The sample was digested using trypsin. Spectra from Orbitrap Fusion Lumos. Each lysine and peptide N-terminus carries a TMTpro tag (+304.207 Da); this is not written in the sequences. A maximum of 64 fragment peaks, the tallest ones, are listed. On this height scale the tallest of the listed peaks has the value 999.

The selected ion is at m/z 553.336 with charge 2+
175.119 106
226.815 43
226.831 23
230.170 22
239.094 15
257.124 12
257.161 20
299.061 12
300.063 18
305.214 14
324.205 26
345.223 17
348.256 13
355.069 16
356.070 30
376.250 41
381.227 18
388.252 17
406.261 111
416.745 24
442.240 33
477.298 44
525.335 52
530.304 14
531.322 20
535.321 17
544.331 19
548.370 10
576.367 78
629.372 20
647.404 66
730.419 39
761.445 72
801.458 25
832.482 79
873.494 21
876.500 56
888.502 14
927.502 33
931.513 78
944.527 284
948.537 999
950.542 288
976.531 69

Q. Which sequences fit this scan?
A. ATVANAVR
Certainty: 99%

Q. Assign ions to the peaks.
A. y1 at 175.119 | y3 at 345.223 | y5 at 530.304 | y6 at 629.372 | y7 at 730.419 | b1 at 376.250 | b2 at 477.298 | b3 at 576.367 | b4 at 647.404 | b5 at 761.445 | b6 at 832.482 | y2-NH3 at 257.161 | y4-NH3 at 442.240 | a1 at 348.256 | a3 at 548.370 | parent-H2O++ at 544.331 | internal ANA at 257.124 | cleaved tag at 305.214

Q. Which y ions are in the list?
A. y1, y3, y5, y6 and y7.

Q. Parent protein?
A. Chromosome partitioning protein (parB, Q6MGM0), residues 202 to 209.

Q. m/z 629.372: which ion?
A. At m/z 629.372: y6, corresponding to the last 6 residues (VANAVR), charge 1+.